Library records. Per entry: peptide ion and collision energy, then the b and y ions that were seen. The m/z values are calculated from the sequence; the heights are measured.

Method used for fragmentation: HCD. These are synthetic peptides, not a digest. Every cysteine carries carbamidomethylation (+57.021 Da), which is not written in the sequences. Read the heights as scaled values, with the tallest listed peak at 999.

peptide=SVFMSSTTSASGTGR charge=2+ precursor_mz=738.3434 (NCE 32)
1143.499   573 b12;
1142.511   283 y12;
1011.470   999 y11;
924.438   445 y10;
837.406   389 y9;
736.358   459 y8;
635.311   483 y7;
548.279   262 y6;
477.242   302 y5;
390.210   99 y4;
334.176   783 b3;
232.140   54 y2;
187.108   617 b2;
175.119   564 y1

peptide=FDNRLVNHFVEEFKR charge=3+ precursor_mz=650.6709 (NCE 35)
1205.606   21 y9;
1091.563   37 y8;
996.501   151 b8;
954.504   517 y7;
901.968   32 y14++;
859.442   729 b7;
844.455   42 y13++;
807.436   999 y6;
750.865   24 b12++;
745.399   131 b6;
709.383   148 y11++;
708.367   613 y5;
686.344   32 b11++;
652.841   11 y10++;
646.331   84 b5;
621.823   46 b10++;
603.307   67 y9++;
579.325   252 y4;
572.288   173 b9++;
546.285   108 y8++;
533.247   85 b4;
498.754   536 b8++;
477.756   53 y7++;
450.282   163 y3;
430.225   30 b7++;
404.222   24 y6++;
377.146   7 b3;
373.203   7 b6++;
303.214   45 y2;
267.127   7 b4++;
263.103   23 b2;
175.119   480 y1

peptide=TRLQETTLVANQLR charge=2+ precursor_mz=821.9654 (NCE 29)
1385.775   221 y12;
1355.728   80 b12;
1272.691   127 y11;
1227.669   121 b11;
1144.632   163 y10;
1113.626   140 b10;
1042.589   196 b9;
943.521   180 b8;
914.542   146 y8;
830.437   65 b7;
771.442   99 y13++;
729.389   53 b6;
700.410   176 y6;
678.367   88 b12++;
628.341   264 b5;
614.338   26 b11++;
601.342   184 y5;
530.305   75 y4;
521.798   44 b9++;
472.264   55 b8++;
416.262   49 y3;
371.240   79 b3;
288.203   49 y2;
258.156   129 b2;
175.119   999 y1

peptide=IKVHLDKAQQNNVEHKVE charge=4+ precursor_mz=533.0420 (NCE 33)
894.953   55 y15++;
854.437   72 y7;
826.424   137 y14++;
744.918   54 b13++;
740.394   104 y6;
695.383   358 b12++;
672.692   248 y17+++;
661.369   58 b17+++;
648.321   55 y11++;
641.325   387 y5;
638.362   105 b11++;
629.994   408 y16+++;
628.346   75 b16+++;
596.971   522 y15+++;
551.285   100 y14+++;
548.773   77 y9++;
512.283   574 y4;
478.314   110 b4;
463.925   99 b12+++;
453.282   47 b8++;
427.722   87 y7++;
375.224   331 y3;
370.701   86 y6++;
341.255   185 b3;
321.166   71 y5++;
256.645   140 y4++;
247.129   169 y2;
242.186   311 b2;
148.060   999 y1

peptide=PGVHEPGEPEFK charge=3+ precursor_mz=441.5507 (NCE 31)
1029.464   29 b10;
932.436   47 y8;
803.393   647 y7;
706.341   294 y6;
674.326   87 b7;
649.319   58 y5;
617.304   7 b6;
613.296   129 y11++;
584.785   8 y10++;
535.251   76 y9++;
520.277   999 y4;
515.235   62 b10++;
466.722   9 y8++;
450.714   173 b9++;
402.200   865 y7++;
391.209   620 b4;
337.666   128 b7++;
309.156   118 b6++;
294.181   622 y2;
260.629   391 b5++;
254.150   68 b3;
196.108   246 b4++;
155.081   157 b2;
147.113   314 y1